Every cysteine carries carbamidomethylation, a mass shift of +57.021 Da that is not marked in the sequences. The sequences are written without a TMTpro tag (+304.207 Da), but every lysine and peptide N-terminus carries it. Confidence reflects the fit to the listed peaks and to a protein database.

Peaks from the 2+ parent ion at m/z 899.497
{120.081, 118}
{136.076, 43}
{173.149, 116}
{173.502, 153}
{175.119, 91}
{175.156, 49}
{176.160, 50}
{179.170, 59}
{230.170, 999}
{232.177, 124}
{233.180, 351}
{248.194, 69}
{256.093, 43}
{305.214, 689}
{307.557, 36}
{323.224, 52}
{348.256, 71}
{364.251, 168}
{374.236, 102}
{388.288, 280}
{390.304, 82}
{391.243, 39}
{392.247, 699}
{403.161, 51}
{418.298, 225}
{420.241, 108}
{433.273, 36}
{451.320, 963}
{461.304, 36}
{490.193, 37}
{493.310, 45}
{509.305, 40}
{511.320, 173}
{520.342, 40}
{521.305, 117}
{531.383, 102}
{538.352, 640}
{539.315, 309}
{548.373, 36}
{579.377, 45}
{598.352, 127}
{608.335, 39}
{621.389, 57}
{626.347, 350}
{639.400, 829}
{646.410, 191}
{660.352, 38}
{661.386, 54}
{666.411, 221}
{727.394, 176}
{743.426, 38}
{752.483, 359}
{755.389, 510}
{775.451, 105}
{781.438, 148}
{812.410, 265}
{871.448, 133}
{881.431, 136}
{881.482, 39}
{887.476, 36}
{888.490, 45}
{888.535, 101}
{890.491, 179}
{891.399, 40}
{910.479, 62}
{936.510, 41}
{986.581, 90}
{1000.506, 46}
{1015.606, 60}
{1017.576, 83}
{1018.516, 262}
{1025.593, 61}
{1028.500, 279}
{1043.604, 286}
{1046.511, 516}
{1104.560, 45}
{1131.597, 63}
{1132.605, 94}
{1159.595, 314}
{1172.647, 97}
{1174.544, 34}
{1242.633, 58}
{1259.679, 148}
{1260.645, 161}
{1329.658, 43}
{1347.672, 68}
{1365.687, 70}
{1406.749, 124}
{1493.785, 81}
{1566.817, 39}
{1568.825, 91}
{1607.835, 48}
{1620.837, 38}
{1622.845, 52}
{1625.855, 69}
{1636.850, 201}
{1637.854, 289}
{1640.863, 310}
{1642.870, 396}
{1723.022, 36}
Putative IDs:
* SFSEGSFLTSK 99%
Formula: C69[13C]14H130N14[15N]4O25
Cleavages seen: 9 of 10
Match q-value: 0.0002
Measured neutral mass: 1796.979 Da
Order taken from the database: S6-F7
Explained peaks: 120.08 = imm F; 305.21 = whole tag; 364.25 = a1; 392.25 = b1; 451.32 = y1; 511.32 = a2; 520.34 = y2-H2O; 521.31 = b2-H2O; 538.35 = y2; 539.32 = b2; 598.35 = a3; 608.34 = b3-H2O; 621.39 = y3-H2O; 626.35 = b3; 639.40 = y3; 727.39 = a4; 752.48 = y4; 755.39 = b4; 812.41 = b5; 881.43 = b6-H2O; 890.49 = precursor-H2O^2+; 986.58 = y6; 1018.52 = a7; 1025.59 = y7-H2O; 1028.50 = b7-H2O; 1043.60 = y7; 1046.51 = b7; 1131.60 = a8; 1159.60 = b8; 1172.65 = y8; 1242.63 = b9-H2O; 1259.68 = y9; 1260.65 = b9; 1329.66 = b10-H2O; 1347.67 = b10; 1406.75 = y10

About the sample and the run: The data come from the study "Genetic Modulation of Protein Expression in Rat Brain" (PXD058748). Sample source (organism): Rattus norvegicus. Conditions of this sample: material: whole brain. Digest: trypsin. Acquired on Orbitrap Fusion with HCD.